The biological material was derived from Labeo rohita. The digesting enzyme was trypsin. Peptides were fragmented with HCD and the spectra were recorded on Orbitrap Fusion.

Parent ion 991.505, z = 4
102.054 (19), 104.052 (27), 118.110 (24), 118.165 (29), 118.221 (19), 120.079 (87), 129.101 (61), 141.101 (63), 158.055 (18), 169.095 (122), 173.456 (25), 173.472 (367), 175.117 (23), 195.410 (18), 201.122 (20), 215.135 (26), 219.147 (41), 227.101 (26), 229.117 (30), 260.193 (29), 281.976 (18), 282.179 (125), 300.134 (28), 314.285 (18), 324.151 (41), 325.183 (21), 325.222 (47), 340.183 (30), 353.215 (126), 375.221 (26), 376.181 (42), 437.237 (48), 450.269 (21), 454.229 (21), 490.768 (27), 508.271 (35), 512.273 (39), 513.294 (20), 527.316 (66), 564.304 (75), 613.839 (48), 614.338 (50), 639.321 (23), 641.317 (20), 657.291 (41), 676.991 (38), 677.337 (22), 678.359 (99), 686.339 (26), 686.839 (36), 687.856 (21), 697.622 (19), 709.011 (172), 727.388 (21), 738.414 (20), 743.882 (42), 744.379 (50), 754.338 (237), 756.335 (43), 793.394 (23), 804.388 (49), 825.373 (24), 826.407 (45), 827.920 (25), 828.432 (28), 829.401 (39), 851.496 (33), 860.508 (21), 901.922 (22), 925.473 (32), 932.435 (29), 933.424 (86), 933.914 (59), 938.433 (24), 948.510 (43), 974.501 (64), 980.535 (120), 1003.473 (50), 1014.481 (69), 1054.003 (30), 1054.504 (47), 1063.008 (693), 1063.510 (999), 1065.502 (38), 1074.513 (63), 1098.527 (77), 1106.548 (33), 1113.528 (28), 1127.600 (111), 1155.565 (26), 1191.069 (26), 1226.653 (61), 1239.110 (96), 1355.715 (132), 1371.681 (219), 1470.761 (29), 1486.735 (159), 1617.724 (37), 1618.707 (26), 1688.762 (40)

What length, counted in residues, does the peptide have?
36 residues long.

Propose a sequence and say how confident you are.
* KLIGDPNLEFVEMPALAPPEIAMDPSLAAQYEHDLK (0.99)

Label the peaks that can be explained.
y2 +LK 260.19
y3 +D 375.22
y4 +H 512.27
y5 +E 641.32
y6 +Y 804.39
y7 +Q 932.44
y8 +A 1003.47
y9 +A 1074.51
y12 +PSL 1371.68
y12^2 686.34
y14 +MD 1617.72
y15 +A 1688.76
y18^2 +PEI 1014.48
y19^2 +P 1063.01
y19^3 709.01
y20^2 +A 1098.53
y23^2 +PAL 1239.11
y23^3 826.41
b5 527.32
b7 +PN 738.41
b8 +L 851.50
b9 +E 980.54
b9^2 490.77
b10 +F 1127.60
b10^2 564.30
b11 +V 1226.65
b11^2 613.84
b12 +E 1355.72
b12^2 678.36
b13 +M 1486.74
b13^2 743.88
b15^2 +PA 827.92
y1-18 129.10
y12-18^2 677.34
y19-18^2 1054.00
y19-17^2 1054.50
internal PA-28 141.10
internal PA 169.10
internal SL 201.12
internal PE 227.10
internal VE 229.12
internal PAL 282.18
internal MPA 300.13
internal PPE 324.15
internal PNL 325.18
internal PEI 340.18
internal PALA 353.22
internal EFV 376.18
internal PPEI 437.24
internal PALAP 450.27
internal PNLE 454.23
internal PPEIA 508.27
imm E 102.05
imm M 104.05
imm F 120.08
b11^2 13C 614.34
y12^2 13C 686.84
b13^2 13C 744.38
y19^2 13C 1063.51

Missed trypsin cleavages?
1, namely after K1.

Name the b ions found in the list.
b5, b7, b8, b9, b10, b11, b12, b13 and b15.

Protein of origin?
GTP-binding nuclear protein Ran (ROHU_009367, A0A498M343), residues 166 to 201.

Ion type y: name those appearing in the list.
y2, y3, y4, y5, y6, y7, y8, y9, y12, y14, y15, y18, y19, y20 and y23.